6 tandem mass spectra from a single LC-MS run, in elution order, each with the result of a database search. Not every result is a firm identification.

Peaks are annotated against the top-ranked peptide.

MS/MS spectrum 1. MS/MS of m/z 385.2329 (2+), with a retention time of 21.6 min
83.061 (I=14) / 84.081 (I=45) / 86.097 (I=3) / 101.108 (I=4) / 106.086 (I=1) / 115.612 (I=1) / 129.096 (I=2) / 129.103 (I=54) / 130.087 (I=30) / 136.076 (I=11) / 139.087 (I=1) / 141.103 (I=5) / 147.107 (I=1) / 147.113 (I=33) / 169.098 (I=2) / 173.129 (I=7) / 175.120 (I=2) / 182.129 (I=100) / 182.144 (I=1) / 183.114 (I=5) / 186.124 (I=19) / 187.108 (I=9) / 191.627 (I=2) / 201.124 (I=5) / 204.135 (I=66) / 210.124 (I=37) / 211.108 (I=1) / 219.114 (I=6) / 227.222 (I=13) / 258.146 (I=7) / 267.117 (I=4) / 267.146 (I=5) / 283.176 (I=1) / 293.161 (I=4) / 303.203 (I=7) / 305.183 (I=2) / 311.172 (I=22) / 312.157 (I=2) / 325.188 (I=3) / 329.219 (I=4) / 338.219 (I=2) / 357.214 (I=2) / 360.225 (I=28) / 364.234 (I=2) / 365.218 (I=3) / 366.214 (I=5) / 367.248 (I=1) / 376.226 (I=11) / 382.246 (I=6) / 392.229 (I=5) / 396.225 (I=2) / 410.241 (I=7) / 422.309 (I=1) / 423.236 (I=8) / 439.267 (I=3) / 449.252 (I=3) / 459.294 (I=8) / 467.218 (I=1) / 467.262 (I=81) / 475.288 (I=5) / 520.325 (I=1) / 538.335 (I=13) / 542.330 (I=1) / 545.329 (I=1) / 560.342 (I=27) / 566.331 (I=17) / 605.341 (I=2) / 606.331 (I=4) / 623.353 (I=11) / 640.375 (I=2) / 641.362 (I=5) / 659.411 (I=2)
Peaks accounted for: no ion series assigned
Proposed peptide: unidentified

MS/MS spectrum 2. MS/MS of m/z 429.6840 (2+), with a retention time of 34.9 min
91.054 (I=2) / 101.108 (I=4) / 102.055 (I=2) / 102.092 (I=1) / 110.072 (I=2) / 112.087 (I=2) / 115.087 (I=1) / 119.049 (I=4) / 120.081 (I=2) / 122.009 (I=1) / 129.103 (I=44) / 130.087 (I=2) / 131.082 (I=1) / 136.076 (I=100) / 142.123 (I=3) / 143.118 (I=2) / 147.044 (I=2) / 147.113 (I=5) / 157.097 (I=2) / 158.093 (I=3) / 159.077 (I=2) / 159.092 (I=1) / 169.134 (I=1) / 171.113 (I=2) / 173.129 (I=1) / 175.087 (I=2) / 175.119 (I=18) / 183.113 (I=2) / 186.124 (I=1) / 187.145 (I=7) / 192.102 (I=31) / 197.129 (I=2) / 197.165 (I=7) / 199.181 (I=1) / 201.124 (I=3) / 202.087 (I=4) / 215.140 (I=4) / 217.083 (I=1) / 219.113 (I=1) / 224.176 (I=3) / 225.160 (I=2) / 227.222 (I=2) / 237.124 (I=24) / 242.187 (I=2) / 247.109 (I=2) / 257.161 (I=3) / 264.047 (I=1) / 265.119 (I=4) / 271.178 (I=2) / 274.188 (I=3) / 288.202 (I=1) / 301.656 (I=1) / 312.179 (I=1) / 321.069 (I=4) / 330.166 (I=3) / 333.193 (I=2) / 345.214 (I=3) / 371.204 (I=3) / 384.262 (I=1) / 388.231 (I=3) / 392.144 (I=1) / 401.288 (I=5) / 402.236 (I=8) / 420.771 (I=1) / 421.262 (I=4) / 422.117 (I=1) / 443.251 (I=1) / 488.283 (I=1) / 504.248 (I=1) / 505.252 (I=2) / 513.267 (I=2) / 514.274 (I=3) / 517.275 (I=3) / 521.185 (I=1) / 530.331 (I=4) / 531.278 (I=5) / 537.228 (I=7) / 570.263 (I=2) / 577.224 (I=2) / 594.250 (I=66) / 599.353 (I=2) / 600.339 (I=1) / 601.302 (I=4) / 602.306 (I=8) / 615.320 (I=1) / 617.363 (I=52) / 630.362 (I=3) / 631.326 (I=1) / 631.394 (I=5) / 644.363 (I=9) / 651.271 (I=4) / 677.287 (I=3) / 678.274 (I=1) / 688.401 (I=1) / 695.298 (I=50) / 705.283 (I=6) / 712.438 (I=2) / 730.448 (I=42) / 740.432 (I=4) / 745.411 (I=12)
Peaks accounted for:
175.119  y1 +R
274.188  y2 +V
388.231  y3 +N
537.228  y4 +C[+45.9877]
594.250  y5 +G
695.298  y6 +T
265.119  b2 +YT
158.093  y1-NH3
257.161  y2-NH3
371.204  y3-NH3
577.224  y5-NH3
677.287  y6-H2O
678.274  y6-NH3
247.109  b2-H2O
237.124  a2
131.082  int(TG-CO)
159.077  int(TG)
264.047  int(C[+45.9877]N)
321.069  int(GC[+45.9877]N)
422.117  int(TGC[+45.9877]N)
112.087  imm(R-NH3)
136.076  imm(Y)
Proposed peptide: YTGC[+45.9877]NVR
Probability correct: 90%

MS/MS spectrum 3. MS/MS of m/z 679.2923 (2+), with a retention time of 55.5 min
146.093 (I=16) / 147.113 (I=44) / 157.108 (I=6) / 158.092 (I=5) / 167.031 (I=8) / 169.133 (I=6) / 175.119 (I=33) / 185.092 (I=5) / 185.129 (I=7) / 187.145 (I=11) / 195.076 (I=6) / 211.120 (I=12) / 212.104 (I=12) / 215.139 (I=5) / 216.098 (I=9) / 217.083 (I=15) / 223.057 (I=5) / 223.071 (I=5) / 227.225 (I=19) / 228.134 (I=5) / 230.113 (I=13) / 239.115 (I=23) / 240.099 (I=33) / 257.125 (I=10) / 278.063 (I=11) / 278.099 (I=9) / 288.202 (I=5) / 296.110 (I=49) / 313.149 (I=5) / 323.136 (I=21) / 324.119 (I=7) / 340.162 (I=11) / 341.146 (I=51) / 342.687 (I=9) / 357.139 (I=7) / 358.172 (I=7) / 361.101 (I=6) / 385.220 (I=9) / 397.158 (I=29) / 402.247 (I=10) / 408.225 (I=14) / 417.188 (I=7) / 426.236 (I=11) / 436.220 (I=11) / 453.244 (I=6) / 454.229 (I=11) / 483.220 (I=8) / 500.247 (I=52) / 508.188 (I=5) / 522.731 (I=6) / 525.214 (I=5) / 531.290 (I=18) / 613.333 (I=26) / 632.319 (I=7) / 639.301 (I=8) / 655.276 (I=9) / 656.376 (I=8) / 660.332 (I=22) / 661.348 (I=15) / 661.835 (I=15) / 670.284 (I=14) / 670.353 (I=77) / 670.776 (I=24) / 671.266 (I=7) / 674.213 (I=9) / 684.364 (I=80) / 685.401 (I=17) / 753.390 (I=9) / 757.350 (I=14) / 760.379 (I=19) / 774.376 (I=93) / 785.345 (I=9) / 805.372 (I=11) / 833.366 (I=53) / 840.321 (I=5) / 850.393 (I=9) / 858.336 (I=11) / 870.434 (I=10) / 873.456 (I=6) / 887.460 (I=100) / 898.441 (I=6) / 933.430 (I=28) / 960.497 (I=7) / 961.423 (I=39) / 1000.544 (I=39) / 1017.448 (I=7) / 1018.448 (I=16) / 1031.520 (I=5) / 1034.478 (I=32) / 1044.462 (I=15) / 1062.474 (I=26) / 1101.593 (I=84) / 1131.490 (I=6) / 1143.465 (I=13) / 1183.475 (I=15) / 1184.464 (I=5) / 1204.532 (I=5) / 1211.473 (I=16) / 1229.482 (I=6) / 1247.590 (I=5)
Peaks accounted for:
147.113  y1 +K
296.110  y2 +C[+45.9877]
397.158  y3 +T
525.214  y4 +Q
674.213  y5 +C[+45.9877]
858.336  y7 +IA
385.220  b3 +RVE
500.247  b4 +D
613.333  b5 +I
684.364  b6 +A
342.687  b6 2+
833.366  b7 +C[+45.9877]
417.188  b7 2+
961.423  b8 +Q
1062.474  b9 +T
1211.473  b10 +C[+45.9877]
278.099  y2-H2O
508.188  y4-NH3
840.321  y7-H2O
1183.475  y10-H2O
483.220  b4-NH3
1044.462  b9-H2O
522.731  b9-H2O 2+
656.376  a6
805.372  a7
933.430  a8
1034.478  a9
670.284  p-H2O 2+
670.776  p-NH3 2+
Proposed peptide: RVEDIAC[+45.9877]QTC[+45.9877]K
Probability correct: 90%
Organism: Danio rerio

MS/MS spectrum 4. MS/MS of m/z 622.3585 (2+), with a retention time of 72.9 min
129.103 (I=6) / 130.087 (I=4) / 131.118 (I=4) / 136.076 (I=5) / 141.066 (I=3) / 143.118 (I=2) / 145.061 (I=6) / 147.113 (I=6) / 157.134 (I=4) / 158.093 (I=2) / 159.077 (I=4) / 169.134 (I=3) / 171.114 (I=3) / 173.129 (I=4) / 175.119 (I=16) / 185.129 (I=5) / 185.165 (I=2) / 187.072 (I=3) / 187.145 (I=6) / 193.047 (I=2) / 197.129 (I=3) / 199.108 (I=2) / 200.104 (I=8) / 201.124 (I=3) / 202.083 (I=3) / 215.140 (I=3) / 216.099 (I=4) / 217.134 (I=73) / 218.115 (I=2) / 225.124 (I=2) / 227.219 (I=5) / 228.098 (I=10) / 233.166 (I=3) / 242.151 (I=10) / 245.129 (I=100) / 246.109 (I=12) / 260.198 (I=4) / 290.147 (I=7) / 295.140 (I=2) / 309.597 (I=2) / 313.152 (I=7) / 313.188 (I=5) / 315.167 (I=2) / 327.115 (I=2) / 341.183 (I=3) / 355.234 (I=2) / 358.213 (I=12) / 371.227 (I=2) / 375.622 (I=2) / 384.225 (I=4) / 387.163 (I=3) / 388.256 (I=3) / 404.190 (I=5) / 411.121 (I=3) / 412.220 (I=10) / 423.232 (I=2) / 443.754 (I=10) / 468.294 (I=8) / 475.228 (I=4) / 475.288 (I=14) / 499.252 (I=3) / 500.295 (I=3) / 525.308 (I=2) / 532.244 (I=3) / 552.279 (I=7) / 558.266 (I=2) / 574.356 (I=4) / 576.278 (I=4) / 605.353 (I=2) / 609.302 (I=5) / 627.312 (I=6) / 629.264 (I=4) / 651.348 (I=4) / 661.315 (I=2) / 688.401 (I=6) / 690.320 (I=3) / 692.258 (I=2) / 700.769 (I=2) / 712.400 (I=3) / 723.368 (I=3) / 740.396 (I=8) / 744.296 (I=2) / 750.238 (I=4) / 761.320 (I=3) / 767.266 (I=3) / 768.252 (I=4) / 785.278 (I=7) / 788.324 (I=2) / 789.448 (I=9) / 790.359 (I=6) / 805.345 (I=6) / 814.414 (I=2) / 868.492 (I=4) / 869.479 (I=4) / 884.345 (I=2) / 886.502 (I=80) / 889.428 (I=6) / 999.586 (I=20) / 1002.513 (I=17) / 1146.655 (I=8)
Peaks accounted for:
147.113  y1 +K
260.198  y2 +L
388.256  y3 +Q
475.288  y4 +S
574.356  y5 +V
688.401  y6 +N
789.448  y7 +T
886.502  y8 +P
443.754  y8 2+
999.586  y9 +L
500.295  y9 2+
1146.655  y10 +F
245.129  b2 +PF
358.213  b3 +L
129.103  y1-H2O
130.087  y1-NH3
371.227  y3-NH3
868.492  y8-H2O
869.479  y8-NH3
217.134  a2
171.114  int(PT-CO)
199.108  int(PT)
216.099  int(TN)
242.151  int(QL)
295.140  int(PTN-H2O)
313.152  int(PTN)
315.167  int(TNV)
412.220  int(PTNV)
499.252  int(PTNVS)
627.312  int(PTNVSQ)
Proposed peptide: PFLPTNVSQLK
Probability correct: 99%
Monoisotopic mass: 1242.6972 Da | Precursor error: +4.2 ppm | Organism: Danio rerio

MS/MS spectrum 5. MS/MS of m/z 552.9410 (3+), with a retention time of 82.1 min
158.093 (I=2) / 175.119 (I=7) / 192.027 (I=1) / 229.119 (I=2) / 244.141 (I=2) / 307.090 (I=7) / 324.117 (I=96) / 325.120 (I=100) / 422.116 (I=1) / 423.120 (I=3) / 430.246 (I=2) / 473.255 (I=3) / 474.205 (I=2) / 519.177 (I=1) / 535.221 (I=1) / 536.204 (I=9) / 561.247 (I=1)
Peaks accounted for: no ion series assigned
Proposed peptide: no confident match

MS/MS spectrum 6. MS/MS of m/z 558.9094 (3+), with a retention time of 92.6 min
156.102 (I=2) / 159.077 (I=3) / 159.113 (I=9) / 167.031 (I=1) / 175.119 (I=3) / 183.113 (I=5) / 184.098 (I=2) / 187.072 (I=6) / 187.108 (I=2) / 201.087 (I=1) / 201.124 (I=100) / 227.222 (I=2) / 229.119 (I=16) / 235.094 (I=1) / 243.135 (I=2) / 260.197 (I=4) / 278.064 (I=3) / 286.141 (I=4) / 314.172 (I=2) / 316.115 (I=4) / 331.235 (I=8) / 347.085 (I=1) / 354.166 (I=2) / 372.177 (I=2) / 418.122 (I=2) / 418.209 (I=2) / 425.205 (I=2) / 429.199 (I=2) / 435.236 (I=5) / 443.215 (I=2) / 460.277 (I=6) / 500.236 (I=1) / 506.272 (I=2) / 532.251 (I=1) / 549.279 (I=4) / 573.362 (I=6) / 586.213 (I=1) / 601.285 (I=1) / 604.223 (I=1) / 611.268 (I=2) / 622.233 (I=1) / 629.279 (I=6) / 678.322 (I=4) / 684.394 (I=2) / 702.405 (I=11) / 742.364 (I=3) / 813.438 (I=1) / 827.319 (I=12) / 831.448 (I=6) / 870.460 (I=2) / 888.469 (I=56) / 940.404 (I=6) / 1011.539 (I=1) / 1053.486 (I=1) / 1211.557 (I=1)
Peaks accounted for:
175.119  y1 +R
435.236  y3 +PY
549.279  y4 +N
678.322  y5 +E
827.319  y6 +C[+45.9877]
940.404  y7 +I
1053.486  y8 +I
1211.557  y10 +SA
187.108  b2 +SV
622.233  b6
418.209  y3-NH3
532.251  y4-NH3
604.223  b6-H2O
159.113  a2
Proposed peptide: SVC[+45.9877]QSAIIC[+45.9877]ENPYR
Probability correct: 90%
Organism: Danio rerio

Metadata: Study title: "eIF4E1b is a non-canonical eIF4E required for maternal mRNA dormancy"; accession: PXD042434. Taxon: Danio rerio. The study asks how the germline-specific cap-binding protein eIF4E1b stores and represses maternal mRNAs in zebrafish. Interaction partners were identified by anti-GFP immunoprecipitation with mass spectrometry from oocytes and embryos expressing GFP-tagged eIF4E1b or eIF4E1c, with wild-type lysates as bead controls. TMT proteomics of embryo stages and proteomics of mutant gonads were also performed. The protease here was trypsin. The technique used to fragment the peptides was HCD.